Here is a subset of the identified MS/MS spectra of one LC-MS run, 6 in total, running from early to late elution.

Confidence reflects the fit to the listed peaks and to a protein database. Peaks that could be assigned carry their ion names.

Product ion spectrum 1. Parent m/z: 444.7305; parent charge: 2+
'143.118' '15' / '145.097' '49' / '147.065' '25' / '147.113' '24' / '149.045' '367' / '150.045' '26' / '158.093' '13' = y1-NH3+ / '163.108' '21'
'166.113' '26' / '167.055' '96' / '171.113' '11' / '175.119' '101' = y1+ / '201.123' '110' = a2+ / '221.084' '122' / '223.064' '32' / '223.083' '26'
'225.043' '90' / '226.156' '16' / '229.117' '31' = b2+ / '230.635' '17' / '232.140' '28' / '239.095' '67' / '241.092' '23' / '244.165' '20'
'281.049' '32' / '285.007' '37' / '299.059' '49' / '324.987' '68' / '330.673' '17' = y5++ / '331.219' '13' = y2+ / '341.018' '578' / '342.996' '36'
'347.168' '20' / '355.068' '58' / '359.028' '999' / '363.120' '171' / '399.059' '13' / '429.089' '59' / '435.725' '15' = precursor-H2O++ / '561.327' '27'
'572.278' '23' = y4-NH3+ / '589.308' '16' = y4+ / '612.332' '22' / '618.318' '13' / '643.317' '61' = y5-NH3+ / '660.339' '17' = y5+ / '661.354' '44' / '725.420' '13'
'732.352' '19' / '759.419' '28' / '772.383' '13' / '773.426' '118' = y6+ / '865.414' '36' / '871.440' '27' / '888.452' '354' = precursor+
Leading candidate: DLAEERR
Match confidence: 0.90
PTMs: none
Calculated monoisotopic mass: 887.4461 Da

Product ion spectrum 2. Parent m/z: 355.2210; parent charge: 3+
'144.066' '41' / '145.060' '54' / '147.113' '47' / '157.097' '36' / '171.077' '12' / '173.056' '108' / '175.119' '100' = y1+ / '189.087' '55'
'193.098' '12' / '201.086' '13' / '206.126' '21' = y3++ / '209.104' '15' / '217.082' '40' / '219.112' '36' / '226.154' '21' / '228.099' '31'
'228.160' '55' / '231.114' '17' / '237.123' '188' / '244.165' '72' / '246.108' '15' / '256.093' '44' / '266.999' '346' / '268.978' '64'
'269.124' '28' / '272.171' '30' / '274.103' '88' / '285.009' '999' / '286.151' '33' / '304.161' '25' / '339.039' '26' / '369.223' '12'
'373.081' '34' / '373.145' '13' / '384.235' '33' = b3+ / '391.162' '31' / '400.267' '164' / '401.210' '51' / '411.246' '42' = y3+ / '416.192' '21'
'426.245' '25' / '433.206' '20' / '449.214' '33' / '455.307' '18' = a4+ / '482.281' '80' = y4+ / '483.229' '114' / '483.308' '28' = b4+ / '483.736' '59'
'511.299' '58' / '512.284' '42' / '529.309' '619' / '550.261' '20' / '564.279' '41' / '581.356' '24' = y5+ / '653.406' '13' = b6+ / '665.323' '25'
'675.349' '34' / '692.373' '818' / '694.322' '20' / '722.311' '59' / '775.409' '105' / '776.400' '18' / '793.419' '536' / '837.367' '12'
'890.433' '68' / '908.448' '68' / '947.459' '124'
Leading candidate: VRQVVAHVR
Match confidence: 0.90
PTMs: none
Calculated monoisotopic mass: 1062.6410 Da
Likely also present: VGDTYERPK, charge 3, m/z 355.52; its peaks: y1+ 147.113, b2+ 157.097, y2+ 244.165, y3+ 400.267, y4+ 529.309, y5+ 692.373, y6+ 793.419, y7+ 908.448

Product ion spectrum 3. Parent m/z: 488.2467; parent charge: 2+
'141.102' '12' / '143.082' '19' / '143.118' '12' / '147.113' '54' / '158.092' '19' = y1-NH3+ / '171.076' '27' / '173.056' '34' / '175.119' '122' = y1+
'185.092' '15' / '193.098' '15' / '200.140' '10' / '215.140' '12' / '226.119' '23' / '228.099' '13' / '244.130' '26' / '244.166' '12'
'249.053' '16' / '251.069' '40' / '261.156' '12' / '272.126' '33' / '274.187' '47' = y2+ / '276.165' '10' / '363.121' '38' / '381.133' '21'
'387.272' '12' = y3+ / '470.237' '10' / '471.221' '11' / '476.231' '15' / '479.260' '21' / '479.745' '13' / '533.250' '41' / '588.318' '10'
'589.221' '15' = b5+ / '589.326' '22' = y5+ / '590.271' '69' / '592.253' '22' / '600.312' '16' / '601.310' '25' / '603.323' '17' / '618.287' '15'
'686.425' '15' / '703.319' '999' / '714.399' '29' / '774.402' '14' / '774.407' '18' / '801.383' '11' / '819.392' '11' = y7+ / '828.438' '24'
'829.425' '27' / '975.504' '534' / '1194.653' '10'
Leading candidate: RDDSDLVR
Match confidence: 0.90
PTMs: none
Calculated monoisotopic mass: 974.4781 Da

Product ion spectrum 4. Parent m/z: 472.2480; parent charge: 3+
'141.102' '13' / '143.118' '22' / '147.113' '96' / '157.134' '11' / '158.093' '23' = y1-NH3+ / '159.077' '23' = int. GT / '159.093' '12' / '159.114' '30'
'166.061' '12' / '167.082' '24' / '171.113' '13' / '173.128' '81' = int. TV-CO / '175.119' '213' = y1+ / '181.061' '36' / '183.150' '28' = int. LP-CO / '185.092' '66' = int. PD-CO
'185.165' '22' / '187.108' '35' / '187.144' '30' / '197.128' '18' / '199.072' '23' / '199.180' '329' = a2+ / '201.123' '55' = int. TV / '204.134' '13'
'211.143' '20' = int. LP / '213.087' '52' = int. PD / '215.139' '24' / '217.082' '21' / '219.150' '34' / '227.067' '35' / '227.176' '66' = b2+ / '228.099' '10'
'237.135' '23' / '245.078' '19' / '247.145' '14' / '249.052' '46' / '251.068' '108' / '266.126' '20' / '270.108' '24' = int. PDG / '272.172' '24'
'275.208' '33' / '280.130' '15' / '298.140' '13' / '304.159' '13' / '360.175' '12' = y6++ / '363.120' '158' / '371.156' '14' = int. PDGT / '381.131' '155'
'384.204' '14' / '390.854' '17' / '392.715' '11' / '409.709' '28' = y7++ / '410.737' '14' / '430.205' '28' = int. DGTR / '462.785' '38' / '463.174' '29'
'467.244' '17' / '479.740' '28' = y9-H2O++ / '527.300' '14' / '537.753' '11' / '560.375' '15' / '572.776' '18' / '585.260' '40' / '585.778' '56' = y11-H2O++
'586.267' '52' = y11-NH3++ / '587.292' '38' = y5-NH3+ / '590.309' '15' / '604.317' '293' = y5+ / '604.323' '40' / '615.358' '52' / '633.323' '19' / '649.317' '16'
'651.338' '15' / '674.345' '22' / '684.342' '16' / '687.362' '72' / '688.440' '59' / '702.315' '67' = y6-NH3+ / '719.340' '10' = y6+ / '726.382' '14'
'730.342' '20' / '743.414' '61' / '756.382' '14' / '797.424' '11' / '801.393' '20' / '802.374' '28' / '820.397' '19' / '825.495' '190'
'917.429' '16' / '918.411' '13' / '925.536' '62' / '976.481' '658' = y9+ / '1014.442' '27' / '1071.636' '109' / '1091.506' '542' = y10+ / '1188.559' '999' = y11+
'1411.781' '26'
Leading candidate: ILPDGTVDGTRDR
Match confidence: 0.99
PTMs: none
Calculated monoisotopic mass: 1413.7212 Da

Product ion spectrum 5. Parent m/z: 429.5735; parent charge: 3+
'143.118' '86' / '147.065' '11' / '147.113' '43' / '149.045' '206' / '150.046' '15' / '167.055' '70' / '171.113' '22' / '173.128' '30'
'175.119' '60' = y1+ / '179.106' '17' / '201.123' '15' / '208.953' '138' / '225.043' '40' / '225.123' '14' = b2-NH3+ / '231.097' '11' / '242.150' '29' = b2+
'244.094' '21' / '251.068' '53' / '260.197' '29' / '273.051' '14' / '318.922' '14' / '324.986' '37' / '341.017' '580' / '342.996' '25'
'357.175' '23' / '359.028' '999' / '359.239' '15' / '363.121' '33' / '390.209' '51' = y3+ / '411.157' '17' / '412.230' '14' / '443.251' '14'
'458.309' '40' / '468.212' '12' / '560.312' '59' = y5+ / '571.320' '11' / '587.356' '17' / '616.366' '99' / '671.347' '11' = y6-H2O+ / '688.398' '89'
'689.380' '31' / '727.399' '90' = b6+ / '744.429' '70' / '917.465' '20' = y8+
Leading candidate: LQKDLEGLSQR
Match confidence: 0.90
PTMs: none
Calculated monoisotopic mass: 1285.6990 Da

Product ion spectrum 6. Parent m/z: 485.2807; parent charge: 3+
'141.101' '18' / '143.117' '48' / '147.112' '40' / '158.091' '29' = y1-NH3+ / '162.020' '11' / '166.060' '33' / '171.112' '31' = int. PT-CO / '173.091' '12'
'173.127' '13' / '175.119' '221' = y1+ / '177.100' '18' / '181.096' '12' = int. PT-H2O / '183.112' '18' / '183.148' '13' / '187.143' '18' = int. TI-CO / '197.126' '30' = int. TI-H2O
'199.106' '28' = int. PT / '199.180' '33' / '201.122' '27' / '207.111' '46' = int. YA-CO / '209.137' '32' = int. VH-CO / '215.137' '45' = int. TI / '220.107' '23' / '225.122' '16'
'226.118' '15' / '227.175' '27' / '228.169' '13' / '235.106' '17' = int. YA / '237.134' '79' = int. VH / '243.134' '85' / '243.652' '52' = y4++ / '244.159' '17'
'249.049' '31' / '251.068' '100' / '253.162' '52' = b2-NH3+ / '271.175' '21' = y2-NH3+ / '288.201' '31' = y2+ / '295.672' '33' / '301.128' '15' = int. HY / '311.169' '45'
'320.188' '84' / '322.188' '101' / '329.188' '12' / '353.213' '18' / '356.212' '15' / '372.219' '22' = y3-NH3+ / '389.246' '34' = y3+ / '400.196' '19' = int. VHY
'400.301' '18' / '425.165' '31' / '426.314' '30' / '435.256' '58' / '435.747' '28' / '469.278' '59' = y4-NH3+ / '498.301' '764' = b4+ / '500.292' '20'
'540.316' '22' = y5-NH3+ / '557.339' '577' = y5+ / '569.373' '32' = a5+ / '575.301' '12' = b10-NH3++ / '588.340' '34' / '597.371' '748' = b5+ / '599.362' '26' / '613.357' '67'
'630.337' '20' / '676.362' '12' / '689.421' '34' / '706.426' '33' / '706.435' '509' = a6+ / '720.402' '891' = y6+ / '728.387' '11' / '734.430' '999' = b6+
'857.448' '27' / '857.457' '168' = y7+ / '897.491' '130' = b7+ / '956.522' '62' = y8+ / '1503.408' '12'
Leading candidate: LRLDVHYAPTIR
Match confidence: 0.99
PTMs: none
Calculated monoisotopic mass: 1452.8201 Da

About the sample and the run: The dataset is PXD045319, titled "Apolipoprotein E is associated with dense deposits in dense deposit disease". Species sampled: Homo sapiens. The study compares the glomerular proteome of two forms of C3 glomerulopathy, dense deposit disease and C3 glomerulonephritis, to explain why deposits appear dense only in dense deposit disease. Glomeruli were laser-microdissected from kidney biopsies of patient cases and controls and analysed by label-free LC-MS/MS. Experimental condition: material: laser-microdissected glomeruli (FFPE kidney biopsy); clinical group: C3 glomerulonephritis. Proteins were proteolysed with trypsin.